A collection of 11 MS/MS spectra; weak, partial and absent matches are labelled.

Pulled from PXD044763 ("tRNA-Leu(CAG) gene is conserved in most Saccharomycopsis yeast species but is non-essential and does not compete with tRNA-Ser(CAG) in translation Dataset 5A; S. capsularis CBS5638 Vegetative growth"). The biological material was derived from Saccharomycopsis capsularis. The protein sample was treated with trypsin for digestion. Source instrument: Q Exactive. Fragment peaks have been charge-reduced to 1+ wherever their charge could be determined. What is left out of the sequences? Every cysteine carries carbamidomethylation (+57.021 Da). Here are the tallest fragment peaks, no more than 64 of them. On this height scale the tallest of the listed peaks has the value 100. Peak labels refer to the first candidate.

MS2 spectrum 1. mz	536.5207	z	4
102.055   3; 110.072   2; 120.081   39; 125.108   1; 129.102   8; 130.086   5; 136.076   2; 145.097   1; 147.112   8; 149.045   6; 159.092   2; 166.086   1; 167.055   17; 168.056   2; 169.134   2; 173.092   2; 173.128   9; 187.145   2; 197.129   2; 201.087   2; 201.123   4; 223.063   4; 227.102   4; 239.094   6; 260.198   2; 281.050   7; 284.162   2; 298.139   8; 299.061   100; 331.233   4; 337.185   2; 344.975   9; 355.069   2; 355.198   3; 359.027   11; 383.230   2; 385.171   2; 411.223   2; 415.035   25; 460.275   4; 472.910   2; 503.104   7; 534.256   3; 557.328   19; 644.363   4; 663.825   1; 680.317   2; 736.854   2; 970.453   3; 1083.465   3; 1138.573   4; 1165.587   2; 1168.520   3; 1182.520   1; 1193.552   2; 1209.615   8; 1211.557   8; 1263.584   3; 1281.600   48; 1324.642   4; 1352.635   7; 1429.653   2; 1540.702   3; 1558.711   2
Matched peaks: 147.112 [y1 +K] | 260.198 [y2 +I] | 331.233 [y3 +A] | 460.275 [y4 +E] | 557.328 [y5 +P] | 644.363 [y6 +S] | 1211.557 [y11] | 1429.653 [y13 +AF] | 1558.711 [y14 +E] | 201.123 [b2 +LS] | 1281.600 [b12] | 1352.635 [b13 +A] | 129.102 [y1-H2O] | 130.086 [y1-NH3] | 1193.552 [y11-H2O] | 1540.702 [y14-H2O] | 1263.584 [b12-H2O] | 173.128 [a2] | 1324.642 [a13] | 298.139 [PEA internal] | 385.171 [SPEA internal] | 411.223 [PEAI internal] | 102.055 [immonium E] | 120.081 [immonium F]
Candidates, best first:
1) LSITAVEAFPVDAFSPEAIK + a calcium ion in place of two protons (+37.947 Da) (site open)	90%
Source protein: ATP synthase subunit delta, mitochondrial (DASC09_038030, A0AAV5QQP6)

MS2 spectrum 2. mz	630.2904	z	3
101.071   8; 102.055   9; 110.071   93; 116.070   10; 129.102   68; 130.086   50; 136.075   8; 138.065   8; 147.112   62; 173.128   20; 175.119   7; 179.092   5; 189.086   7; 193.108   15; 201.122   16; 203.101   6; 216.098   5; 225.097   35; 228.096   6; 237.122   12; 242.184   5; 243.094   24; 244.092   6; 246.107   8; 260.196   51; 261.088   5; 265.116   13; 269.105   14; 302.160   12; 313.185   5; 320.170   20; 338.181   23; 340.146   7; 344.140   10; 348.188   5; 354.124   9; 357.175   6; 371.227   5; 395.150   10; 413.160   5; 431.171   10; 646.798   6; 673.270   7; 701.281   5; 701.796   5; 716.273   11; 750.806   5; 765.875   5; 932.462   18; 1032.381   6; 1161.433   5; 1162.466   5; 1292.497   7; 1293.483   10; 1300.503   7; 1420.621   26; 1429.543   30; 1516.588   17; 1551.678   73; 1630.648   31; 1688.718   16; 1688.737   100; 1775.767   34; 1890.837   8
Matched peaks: 147.112 [y1 +K] | 260.196 [y2 +L] | 932.462 [y7] | 1551.678 [y12] | 1688.737 [y13 +H] | 1775.767 [y14 +S] | 201.122 [b2 +LS] | 338.181 [b3 +H] | 750.806 [b12^2+] | 129.102 [y1-H2O] | 130.086 [y1-NH3] | 242.184 [y2-H2O] | 371.227 [y3-H2O] | 320.170 [b3-H2O] | 173.128 [a2] | 225.097 [SH internal] | 261.088 [ME internal] | 269.105 [HM internal] | 102.055 [immonium E] | 110.071 [immonium H]
Candidates, best first:
1) LSHMETDE[Methyl]EREEELK	30%
2) LSHMETD[Methyl]EEREEELK	30%
3) LSHME[Methyl]TDEEREEELK	20%
4) other	20%

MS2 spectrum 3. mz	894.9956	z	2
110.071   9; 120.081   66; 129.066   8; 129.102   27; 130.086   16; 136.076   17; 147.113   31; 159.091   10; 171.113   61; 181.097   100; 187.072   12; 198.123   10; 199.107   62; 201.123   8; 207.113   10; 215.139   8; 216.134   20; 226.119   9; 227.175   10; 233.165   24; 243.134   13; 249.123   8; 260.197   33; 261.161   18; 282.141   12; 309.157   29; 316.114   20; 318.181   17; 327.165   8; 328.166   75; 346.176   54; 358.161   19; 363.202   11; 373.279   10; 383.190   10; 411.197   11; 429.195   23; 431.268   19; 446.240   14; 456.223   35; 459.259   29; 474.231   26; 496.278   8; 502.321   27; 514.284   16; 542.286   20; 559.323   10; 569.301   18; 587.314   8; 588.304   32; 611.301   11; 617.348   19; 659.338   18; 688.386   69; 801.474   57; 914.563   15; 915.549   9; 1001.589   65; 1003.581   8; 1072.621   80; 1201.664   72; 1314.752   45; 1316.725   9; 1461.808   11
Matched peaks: 147.113 [y1 +K] | 260.197 [y2 +L] | 373.279 [y3 +I] | 502.321 [y4 +E] | 617.348 [y5 +D] | 688.386 [y6 +A] | 801.474 [y7 +I] | 914.563 [y8 +L] | 1001.589 [y9 +S] | 1072.621 [y10 +A] | 1201.664 [y11 +E] | 587.314 [b6] | 129.102 [y1-H2O] | 130.086 [y1-NH3] | 569.301 [b6-H2O] | 559.323 [a6] | 316.114 [ADE internal] | 328.166 [PTF-H2O internal] | 346.176 [PTF internal] | 358.161 [DEI internal] | 429.195 [IADE internal] | 120.081 [immonium F]
Candidates, best first:
1) AAPTFVEASLIADEILK as its M+1 isotope	99%
Theoretical neutral mass: 1786.9717 Da | Source protein: ATP synthase subunit gamma (DASC09_009520, A0AAV5QFV2)

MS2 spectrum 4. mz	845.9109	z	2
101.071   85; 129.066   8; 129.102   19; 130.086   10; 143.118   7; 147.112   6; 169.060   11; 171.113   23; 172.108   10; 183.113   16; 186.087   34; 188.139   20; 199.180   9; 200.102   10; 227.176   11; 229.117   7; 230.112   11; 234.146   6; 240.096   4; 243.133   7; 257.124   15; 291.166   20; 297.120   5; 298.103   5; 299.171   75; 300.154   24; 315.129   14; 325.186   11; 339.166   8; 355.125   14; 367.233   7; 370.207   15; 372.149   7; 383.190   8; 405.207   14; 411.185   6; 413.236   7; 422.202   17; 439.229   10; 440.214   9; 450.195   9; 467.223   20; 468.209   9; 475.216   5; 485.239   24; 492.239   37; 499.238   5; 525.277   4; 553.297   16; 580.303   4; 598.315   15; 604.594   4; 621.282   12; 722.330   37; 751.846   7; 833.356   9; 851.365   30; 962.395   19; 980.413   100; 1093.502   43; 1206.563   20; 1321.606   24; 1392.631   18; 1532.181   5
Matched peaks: nothing assigned
Candidates, best first: not identified

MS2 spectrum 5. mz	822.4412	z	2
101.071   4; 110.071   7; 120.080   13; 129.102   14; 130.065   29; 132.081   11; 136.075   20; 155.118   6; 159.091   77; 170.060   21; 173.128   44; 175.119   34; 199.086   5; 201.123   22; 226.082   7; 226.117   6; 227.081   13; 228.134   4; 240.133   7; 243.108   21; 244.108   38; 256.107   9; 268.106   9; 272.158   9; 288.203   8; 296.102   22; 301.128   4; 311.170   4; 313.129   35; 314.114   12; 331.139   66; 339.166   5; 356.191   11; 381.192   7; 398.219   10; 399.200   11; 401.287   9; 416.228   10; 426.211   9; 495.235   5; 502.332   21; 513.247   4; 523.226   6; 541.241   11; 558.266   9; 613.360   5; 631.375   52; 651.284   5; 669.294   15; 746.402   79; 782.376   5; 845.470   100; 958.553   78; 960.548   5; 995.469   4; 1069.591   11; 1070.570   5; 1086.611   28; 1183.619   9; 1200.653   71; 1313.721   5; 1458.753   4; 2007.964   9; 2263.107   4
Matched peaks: 175.119 [y1 +R] | 288.203 [y2 +L] | 401.287 [y3 +L] | 631.375 [y5 +E[Methyl]S] | 746.402 [y6 +D] | 845.470 [y7 +V] | 958.553 [y8 +L] | 1086.611 [y9 +Q] | 1200.653 [y10 +N] | 244.108 [b2 +WG] | 331.139 [b3 +S] | 558.266 [b5 +IN] | 613.360 [y5-H2O] | 1069.591 [y9-NH3] | 1183.619 [y10-NH3] | 313.129 [b3-H2O] | 426.211 [b4-H2O] | 541.241 [b5-NH3] | 669.294 [b6-NH3] | 782.376 [b7-NH3] | 173.128 [SI-CO internal] | 201.123 [SI internal] | 228.134 [IN internal] | 243.108 [NQ internal] | 356.191 [INQ internal] | 101.071 [immonium Q] | 159.091 [immonium W]
Candidates, best first:
1) WGSINQLVDE[Methyl]SLLR	40%
2) other	60%

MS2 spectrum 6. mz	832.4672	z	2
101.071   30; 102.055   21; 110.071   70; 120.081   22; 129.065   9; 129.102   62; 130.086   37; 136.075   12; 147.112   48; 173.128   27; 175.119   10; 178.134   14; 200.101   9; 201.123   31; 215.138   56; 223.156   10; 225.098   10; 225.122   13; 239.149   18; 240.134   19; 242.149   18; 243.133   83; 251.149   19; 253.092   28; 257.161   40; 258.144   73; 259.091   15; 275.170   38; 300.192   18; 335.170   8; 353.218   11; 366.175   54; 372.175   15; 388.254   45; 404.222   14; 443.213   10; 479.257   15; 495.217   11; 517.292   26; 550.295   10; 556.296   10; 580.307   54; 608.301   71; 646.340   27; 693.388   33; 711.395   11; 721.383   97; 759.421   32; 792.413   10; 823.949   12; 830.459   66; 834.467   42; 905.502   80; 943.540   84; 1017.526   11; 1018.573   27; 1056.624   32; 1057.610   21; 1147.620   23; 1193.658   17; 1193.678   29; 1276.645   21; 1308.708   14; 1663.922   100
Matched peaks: 147.112 [y1 +K] | 275.170 [y2 +Q] | 388.254 [y3 +L] | 517.292 [y4 +E] | 646.340 [y5 +E] | 759.421 [y6 +I] | 830.459 [y7 +A] | 943.540 [y8 +L] | 1056.624 [y9 +L] | 1193.678 [y10 +H] | 1308.708 [y11 +D] | 711.395 [y12^2+ +L] | 243.133 [b2 +VE[Methyl]] | 608.301 [b5 +LDH] | 721.383 [b6 +L] | 834.467 [b7 +L] | 905.502 [b8 +A] | 1147.620 [b10 +IE] | 129.102 [y1-H2O] | 130.086 [y1-NH3] | 257.161 [y2-H2O] | 258.144 [y2-NH3] | 225.122 [b2-H2O] | 215.138 [a2] | 580.307 [a5] | 693.388 [a6] | 823.949 [precursor-NH3^2+] | 1663.922 [precursor] | 223.156 [HL-CO internal] | 225.098 [DH-CO internal] | 242.149 [LQ internal] | 251.149 [HL internal] | 253.092 [DH internal] | 259.091 [EE internal] | 366.175 [LDH internal] | 372.175 [E[Methyl]LD internal] | 443.213 [AIEE internal] | 479.257 [LDHL internal] | 101.071 [immonium Q] | 102.055 [immonium E] | 110.071 [immonium H]
Candidates, best first:
1) VE[Methyl]LDHLLAIEELQK	90%
Theoretical neutral mass: 1662.9192 Da | Source protein: Small COPII coat GTPase SAR1 (DASC09_042780, A0AAV5QQ84)

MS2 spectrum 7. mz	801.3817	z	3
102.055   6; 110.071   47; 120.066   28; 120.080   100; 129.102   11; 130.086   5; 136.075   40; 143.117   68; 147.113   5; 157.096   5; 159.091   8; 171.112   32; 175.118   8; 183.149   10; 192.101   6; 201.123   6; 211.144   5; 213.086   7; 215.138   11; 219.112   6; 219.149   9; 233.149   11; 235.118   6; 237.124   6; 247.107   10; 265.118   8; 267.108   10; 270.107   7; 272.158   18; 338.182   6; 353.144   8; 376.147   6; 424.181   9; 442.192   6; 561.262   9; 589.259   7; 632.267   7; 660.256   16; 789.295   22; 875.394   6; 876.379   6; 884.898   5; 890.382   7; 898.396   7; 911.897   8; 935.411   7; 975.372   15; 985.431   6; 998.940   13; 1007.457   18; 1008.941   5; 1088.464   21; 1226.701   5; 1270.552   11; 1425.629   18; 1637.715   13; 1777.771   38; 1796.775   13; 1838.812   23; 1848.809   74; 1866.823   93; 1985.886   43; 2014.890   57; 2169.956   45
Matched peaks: 120.066 [y1 +T] | 233.149 [y2 +I] | 265.118 [b2 +YT] | 660.256 [b5 +EEH] | 789.295 [b6 +E] | 975.372 [b7 +W] | 2169.956 [b19] | 102.055 [y1-H2O] | 215.138 [y2-H2O] | 272.158 [y3-H2O] | 247.107 [b2-H2O] | 376.147 [b3-H2O] | 237.124 [a2] | 270.107 [PDG internal] | 338.182 [SLH internal] | 442.192 [PDGTA internal] | 589.259 [PDGTAF internal] | 110.071 [immonium H] | 120.080 [immonium F] | 136.075 [immonium Y] | 159.091 [immonium W]
Candidates, best first:
1) YTEEHEWVSLHPDGTAFIGIT	90%
Theoretical neutral mass: 2401.1226 Da | Source protein: Glycine cleavage system H protein (DASC09_027550, A0AAV5QLM2)

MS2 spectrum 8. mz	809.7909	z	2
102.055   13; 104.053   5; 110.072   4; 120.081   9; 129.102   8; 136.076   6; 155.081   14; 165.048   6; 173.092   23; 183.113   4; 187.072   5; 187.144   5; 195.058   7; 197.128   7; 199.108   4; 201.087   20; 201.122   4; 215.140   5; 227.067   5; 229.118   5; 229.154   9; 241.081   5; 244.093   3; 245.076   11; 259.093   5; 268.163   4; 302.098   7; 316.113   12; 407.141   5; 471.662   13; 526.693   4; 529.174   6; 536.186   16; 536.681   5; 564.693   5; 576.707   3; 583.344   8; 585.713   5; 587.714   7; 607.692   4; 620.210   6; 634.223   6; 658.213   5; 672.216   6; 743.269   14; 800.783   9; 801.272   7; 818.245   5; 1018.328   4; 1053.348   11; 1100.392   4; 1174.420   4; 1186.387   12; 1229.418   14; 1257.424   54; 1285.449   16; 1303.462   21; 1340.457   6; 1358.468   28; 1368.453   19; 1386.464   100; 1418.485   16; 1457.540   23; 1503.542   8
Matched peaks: 818.245 [y7] | 1018.328 [y9 +AE] | 1174.420 [y11 +GV] | 1303.462 [y12 +E] | 1418.485 [y13 +D] | 201.087 [b2 +AE] | 316.113 [b3 +D] | 1257.424 [b12] | 1386.464 [b13 +E] | 1285.449 [y12-H2O] | 1368.453 [b13-H2O] | 173.092 [a2] | 1229.418 [a12] | 1358.468 [a13] | 800.783 [precursor-H2O^2+] | 801.272 [precursor-NH3^2+] | 187.072 [EG internal] | 201.122 [EV-CO internal] | 227.067 [ED-H2O internal] | 229.118 [EV internal] | 245.076 [ED internal] | 302.098 [DEG internal] | 102.055 [immonium E] | 104.053 [immonium M]
Candidates, best first:
1) AEDEGVAESAMEEVD and a calcium ion in place of two protons (+37.947 Da), position not fixed by the fragments	90%
Source protein: Hsp90 family chaperone (DASC09_009120, A0AAV5QG49)

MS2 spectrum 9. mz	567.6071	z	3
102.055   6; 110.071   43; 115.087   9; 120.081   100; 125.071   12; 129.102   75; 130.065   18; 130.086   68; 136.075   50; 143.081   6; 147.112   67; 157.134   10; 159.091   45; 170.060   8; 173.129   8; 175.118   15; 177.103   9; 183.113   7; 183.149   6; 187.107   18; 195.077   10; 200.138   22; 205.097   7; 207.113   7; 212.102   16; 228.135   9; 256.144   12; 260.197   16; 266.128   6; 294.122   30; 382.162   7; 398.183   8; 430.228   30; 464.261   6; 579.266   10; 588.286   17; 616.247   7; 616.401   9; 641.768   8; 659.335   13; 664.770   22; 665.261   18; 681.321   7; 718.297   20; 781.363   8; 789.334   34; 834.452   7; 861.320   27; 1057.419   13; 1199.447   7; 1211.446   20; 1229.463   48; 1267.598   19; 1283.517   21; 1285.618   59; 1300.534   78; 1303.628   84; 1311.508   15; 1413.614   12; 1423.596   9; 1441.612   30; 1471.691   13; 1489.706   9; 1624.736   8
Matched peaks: 147.112 [y1 +K] | 260.197 [y2 +L] | 616.401 [y6] | 1303.628 [y12] | 1489.706 [y13 +W] | 212.102 [b2 +NP] | 398.183 [b3 +W] | 861.320 [b7] | 1229.463 [b11] | 664.770 [b12^2+ +V] | 1441.612 [b13 +L] | 129.102 [y1-H2O] | 130.086 [y1-NH3] | 1285.618 [y12-H2O] | 1471.691 [y13-H2O] | 195.077 [b2-NH3] | 1211.446 [b11-H2O] | 1311.508 [b12-NH3] | 1423.596 [b13-H2O] | 1413.614 [a13] | 110.071 [immonium H] | 159.091 [immonium W]
Candidates, best first:
1) NPWPNVDSHSGVLLK, carrying a calcium ion in place of two protons (+37.947 Da) at an undetermined site	90%

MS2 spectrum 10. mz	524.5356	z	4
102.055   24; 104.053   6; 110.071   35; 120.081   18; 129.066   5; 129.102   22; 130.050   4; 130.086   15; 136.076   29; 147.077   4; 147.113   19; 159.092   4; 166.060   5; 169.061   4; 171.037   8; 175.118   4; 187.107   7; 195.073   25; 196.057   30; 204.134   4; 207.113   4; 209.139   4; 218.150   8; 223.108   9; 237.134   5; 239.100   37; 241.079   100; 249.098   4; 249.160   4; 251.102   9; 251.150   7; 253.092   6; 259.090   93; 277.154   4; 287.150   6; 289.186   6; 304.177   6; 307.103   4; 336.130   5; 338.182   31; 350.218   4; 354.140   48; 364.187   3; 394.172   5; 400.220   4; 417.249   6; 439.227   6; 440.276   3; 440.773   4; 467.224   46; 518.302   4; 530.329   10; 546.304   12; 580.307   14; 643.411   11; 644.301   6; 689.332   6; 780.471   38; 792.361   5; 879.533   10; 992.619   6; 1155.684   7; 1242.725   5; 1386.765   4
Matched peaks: nothing assigned
Candidates, best first: unassigned

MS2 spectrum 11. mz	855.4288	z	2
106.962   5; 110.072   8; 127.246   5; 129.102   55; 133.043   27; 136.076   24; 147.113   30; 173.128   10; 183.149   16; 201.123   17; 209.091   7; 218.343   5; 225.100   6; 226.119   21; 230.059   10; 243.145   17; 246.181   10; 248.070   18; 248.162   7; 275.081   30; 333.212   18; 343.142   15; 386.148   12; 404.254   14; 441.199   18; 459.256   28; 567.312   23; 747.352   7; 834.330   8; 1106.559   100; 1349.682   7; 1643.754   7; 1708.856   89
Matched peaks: 147.113 [y1 +K] | 246.181 [y2 +V] | 333.212 [y3 +S] | 404.254 [y4 +A] | 567.312 [y5 +Y] | 1106.559 [y10] | 1349.682 [y12 +N[Deamidated]K] | 201.123 [b2 +LS] | 129.102 [y1-H2O] | 343.142 [b3-H2O] | 173.128 [a2] | 441.199 [PVDE internal] | 133.043 [immonium C(cam)] | 136.076 [immonium Y]
Candidates, best first:
1) LSCN[Deamidated]KPVDEVYASVK	70%
2) LSCNKPVDEVYASVK as its M+1 isotope	20%
Source protein: Uridylate kinase (URA6, A0AAV5QIC6)